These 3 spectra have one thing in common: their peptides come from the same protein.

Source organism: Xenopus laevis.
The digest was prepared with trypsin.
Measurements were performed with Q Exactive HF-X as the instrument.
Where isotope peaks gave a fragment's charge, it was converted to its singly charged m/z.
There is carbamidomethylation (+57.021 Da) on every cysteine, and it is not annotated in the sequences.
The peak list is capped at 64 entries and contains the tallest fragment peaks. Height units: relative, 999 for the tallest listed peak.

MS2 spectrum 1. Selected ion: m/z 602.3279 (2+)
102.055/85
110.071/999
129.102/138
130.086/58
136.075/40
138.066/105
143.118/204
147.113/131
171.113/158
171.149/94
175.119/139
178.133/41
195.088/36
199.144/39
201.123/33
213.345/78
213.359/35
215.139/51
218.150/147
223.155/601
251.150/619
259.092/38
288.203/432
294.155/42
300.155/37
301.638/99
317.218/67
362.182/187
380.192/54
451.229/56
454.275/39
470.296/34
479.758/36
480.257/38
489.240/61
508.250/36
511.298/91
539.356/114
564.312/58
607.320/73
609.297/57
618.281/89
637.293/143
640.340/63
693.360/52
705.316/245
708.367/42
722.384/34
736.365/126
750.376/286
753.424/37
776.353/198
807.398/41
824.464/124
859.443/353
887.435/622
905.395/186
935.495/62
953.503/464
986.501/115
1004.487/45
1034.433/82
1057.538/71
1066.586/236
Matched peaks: 147.113 y_1 +K | 218.150 y_2 +A | 317.218 y_3 +V | 454.275 y_4 +H | 511.298 y_5 +G | 640.340 y_6 +E | 753.424 y_7 +I | 824.464 y_8 +A | 953.503 y_9 +E | 1066.586 y_10 +L | 251.150 b_2 +HL | 380.192 b_3 +E | 451.229 b_4 +A | 564.312 b_5 +I | 693.360 b_6 +E | 750.376 b_7 +G | 887.435 b_8 +H | 986.501 b_9 +V | 1057.538 b_10 +A | 129.102 y_1-H2O | 130.086 y_1-NH3 | 201.123 y_2-NH3 | 935.495 y_9-H2O | 362.182 b_3-H2O | 223.155 a_2 | 722.384 a_7 | 859.443 a_8 | 143.118 internal VA-CO | 171.113 internal VA | 195.088 internal GH | 294.155 internal GHV | 300.155 internal IEG | 102.055 imm(E) | 110.071 imm(H)
Putative peptide: HLEAIEGHVAK
Certainty: 99%
Other contenders: none

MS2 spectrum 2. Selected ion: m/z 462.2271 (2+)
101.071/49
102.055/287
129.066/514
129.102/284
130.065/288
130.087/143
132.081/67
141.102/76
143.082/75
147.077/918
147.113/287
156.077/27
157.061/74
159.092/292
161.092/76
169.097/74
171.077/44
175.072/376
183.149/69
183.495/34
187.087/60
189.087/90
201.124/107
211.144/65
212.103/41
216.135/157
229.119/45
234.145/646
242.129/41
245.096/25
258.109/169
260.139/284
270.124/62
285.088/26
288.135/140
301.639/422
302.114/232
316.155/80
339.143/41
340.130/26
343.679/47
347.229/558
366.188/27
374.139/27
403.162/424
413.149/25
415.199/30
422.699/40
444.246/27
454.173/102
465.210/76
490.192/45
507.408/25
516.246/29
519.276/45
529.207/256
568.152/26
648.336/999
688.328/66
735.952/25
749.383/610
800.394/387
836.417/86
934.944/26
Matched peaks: 147.113 y_1 +K | 234.145 y_2 +S | 347.229 y_3 +L | 648.336 y_5 +WD | 749.383 y_6 +T | 836.417 y_7 +S | 175.072 b_2 +SS | 129.102 y_1-H2O | 130.087 y_1-NH3 | 216.135 y_2-H2O | 444.246 y_4-H2O | 316.155 y_5-NH3++ | 366.188 y_6-H2O++ | 157.061 b_2-H2O | 258.109 b_3-H2O | 147.077 a_2 | 161.092 internal ST-CO | 171.077 internal ST-H2O | 189.087 internal ST | 201.124 internal LS | 229.119 internal DL | 260.139 internal TW-CO | 270.124 internal TW-H2O | 288.135 internal TW | 302.114 internal WD | 403.162 internal TWD | 415.199 internal WDL | 490.192 internal STWD | 516.246 internal TWDL | 159.092 imm(W)
Putative peptide: SSTWDLSK
Certainty: 99%
Other contenders: none

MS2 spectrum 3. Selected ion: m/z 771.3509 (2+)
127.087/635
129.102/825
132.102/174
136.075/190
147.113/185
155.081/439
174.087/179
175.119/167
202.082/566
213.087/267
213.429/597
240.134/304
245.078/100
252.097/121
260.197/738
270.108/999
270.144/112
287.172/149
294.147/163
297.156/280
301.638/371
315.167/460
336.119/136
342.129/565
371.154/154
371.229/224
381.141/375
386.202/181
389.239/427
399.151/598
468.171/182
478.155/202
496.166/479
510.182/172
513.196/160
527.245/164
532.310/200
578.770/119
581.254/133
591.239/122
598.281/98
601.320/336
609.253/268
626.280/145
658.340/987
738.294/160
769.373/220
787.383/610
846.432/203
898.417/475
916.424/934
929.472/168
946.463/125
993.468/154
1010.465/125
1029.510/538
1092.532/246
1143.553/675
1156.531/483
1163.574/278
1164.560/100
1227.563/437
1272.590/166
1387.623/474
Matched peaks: 132.102 y_1 +L | 260.197 y_2 +K | 389.239 y_3 +E | 601.320 y_5 +PD | 658.340 y_6 +G | 787.383 y_7 +E | 916.424 y_8 +E | 1029.510 y_9 +L | 1143.553 y_10 +N | 1272.590 y_11 +E | 1387.623 y_12 +D | 155.081 b_2 +GP | 270.108 b_3 +D | 399.151 b_4 +E | 513.196 b_5 +N | 626.280 b_6 +L | 371.229 y_3-H2O | 769.373 y_7-H2O | 898.417 y_8-H2O | 252.097 b_3-H2O | 381.141 b_4-H2O | 496.166 b_5-NH3 | 609.253 b_6-NH3 | 738.294 b_7-NH3 | 127.087 a_2 | 371.154 a_4 | 598.281 a_6 | 213.087 internal PD | 245.078 internal DE | 342.129 internal PDE
Putative peptide: GPDENLEEGPDEKL
Certainty: 99%
Other contenders: none

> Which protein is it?
MGC86518 protein (serpinf2.S, Q66IN0).

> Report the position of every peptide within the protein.
GPDENLEEGPDEKL (144-157), HLEAIEGHVAK (526-536), SSTWDLSK (552-559).

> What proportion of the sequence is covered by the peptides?
Sequence coverage: 33/705 residues, 5%.